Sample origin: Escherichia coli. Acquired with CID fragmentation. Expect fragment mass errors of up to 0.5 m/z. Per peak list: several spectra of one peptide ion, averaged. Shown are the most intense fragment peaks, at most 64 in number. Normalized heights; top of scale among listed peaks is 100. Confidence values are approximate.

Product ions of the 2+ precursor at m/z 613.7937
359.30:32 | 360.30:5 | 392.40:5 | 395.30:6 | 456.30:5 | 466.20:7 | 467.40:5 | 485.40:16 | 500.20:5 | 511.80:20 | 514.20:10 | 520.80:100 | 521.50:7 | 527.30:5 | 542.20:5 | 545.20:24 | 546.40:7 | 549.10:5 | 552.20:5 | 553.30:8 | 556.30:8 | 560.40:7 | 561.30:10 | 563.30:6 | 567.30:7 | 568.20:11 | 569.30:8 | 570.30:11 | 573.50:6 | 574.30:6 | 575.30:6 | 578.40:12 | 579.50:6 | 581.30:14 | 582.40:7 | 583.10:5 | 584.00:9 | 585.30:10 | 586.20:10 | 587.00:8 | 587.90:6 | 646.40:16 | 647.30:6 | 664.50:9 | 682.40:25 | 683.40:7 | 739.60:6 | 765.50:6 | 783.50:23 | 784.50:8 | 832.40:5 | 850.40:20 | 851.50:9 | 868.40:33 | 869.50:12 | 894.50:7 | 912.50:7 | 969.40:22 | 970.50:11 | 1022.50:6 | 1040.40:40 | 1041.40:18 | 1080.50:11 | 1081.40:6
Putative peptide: SVAGEHTWPDK, 99%
Theoretical neutral mass: 1225.5728 Da
Bonds covered: 9 of 10
Organism: Escherichia coli
Order not fixed by the main ion series: P9-D10
Matched peaks: 520.80: y9²⁺, 1040.40: y9, 868.40: b8, 359.30: y3, 682.40: b7, 545.20: y4, 783.50: y6, 969.40: y8, 850.40: b8-H2O, 1041.40: y9 iso1, 485.40: y8²⁺, 646.40: y5, 581.30: b6, 869.50: b8 iso1, 1080.50: b10, 970.50: y8 iso1, 570.30: y10²⁺, 851.50: b8-H2O iso1, 553.30: a6, 784.50: y6 iso1, 582.40: b6 iso1, 894.50: y7-H2O, 683.40: b7 iso1, 912.50: y7, 1081.40: b10 iso1, 1022.50: y9-H2O, 765.50: y6-H2O, 647.30: y5 iso1, 563.30: b6-H2O, 527.30: y4-H2O, 360.30: y3 iso1